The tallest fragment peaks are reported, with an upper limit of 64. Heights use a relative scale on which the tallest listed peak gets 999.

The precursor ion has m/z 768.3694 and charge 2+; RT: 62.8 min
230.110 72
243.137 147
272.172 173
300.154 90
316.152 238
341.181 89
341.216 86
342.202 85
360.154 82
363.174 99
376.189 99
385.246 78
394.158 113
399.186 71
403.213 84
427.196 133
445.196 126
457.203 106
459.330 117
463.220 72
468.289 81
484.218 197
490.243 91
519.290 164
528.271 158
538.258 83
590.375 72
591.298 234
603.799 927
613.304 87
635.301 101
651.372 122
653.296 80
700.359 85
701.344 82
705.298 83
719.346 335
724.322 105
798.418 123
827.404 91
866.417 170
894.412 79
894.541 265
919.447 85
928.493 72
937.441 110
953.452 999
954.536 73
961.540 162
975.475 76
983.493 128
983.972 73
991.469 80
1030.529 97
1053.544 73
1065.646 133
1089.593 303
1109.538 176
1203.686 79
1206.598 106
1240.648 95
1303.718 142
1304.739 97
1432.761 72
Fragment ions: 272.17 y2 +PR, 403.21 y3 +M, 490.24 y4 +S, 591.30 y5 +T, 719.35 y6 +Q, 866.42 y7 +F, 953.45 y8 +S, 1109.54 y10 +GV, 1206.60 y11 +P, 603.80 y11^2+, 427.20 b4, 484.22 b5 +G, 701.34 y6-H2O, 653.30 b7-NH3, 341.18 internal PGVS
Match: (pyro)-QAFPGVSFQTSMPR
Confidence: 0.99
PTMs: cyclisation to pyroglutamate on the N-terminus | Chemical formula: C69H102N18O20S | Calculated mass: 1534.7238 Da | Matched intensity: 42% | Bonds covered: 10 of 13 | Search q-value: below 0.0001
Apparently also in the isolation window: SDLEMQYETLQEELMALKK, 3+, precursor 767.05. Ions: 316.15 b3, 459.33 y4, 961.54 y8, 1089.59 y9, 1432.76 y12

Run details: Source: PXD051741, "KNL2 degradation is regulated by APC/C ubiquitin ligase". Sample origin: Arabidopsis thaliana. The sample: extract: IgG bead affinity purification, in-gel tryptic digest. Protein cleavage by trypsin. Measured on maXis.